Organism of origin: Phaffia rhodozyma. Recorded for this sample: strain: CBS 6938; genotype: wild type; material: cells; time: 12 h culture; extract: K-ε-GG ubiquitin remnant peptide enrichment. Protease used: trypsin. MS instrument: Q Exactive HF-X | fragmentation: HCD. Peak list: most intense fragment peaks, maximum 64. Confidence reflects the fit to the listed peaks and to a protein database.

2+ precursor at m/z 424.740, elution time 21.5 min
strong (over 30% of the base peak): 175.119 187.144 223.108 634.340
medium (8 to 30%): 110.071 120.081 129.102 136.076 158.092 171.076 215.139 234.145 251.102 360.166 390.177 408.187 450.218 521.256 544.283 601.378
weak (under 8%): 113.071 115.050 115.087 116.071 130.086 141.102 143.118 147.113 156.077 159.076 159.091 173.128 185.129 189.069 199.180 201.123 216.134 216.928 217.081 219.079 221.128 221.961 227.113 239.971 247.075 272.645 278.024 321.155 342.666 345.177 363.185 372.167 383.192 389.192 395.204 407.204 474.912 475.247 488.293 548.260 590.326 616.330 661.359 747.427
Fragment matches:
147.113  y1
234.145  y2
363.185  y3
450.218  y4
521.256  y5
634.340  y6
747.427  y7
215.139  b2
129.102  y1-18
130.086  y1-17
216.134  y2-18
345.177  y3-18
616.330  y6-18
187.144  a2
ID: TLLASESK, firm
Bond coverage: 7 of 7 | Protein match: E3 ubiquitin protein ligase (A0A0F7SIT1) | Protein positions: 526-533 | Species: Phaffia rhodozyma | Observed mass: 847.465 Da | Residues the ladder does not order: none